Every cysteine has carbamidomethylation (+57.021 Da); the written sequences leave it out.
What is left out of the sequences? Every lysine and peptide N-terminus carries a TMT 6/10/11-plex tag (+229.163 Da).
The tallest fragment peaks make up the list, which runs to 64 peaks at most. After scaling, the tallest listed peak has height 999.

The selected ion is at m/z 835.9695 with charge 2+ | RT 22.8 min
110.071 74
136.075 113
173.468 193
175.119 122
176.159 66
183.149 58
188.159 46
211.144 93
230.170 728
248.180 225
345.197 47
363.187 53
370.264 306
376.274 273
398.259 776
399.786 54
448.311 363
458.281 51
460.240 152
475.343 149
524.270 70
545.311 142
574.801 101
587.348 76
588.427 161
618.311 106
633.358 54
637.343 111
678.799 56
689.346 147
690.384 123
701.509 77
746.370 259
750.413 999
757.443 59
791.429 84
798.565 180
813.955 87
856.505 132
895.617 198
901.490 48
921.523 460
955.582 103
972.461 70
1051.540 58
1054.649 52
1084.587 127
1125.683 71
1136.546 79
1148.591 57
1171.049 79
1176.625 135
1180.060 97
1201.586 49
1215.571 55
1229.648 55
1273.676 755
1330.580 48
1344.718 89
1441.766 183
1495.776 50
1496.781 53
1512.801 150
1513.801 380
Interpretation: PAPPTIDYPLTTR
Certainty: secure
Modifications: only the fixed ones
Elemental formula: C74[13C]4H124N17[15N]O22
Calculated monoisotopic mass: 1669.9242 Da
Precursor mass error: +0.1 ppm
From protein: Uncharacterized protein (CTHT_0013550, G0S1G8)
Residues: 15-27
Precursor neutral mass: 1669.924 Da
Peptide ends: one end was not made by the enzyme
Residues whose order the peaks leave open: P4-D7, P9-T12
Peak annotations:
| m/z | ion |
|---|---|
| 175.12 | y(1) +R |
| 587.35 | y(5) |
| 750.41 | y(6) +Y |
| 1176.63 | y(10) |
| 1273.68 | y(11) +P |
| 637.34 | y(11)^2 |
| 1344.72 | y(12) +A |
| 398.26 | b(2) +PA |
| 921.52 | b(7) |
| 1084.59 | b(8) +Y |
| 370.26 | a(2) |
| 524.27 | internal-PPTID |
| 136.08 | imm Y |
| 230.17 | intact tag |

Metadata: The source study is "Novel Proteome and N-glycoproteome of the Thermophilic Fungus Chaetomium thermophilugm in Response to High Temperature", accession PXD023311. Sample species: Thermochaetoides thermophila. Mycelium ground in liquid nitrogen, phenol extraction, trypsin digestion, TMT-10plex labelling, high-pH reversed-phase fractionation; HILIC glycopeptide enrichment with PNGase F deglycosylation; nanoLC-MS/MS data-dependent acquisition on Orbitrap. The sample: strain: CGMCC 3.17990; material: mycelium; medium: CCM medium; time: 3 days growth; temperature: 30, 50 and 55 °C mixed in one TMT set; fraction: 11. The digestion used trypsin. For these measurements the instrument was Q Exactive Plus and fragmentation was done by HCD.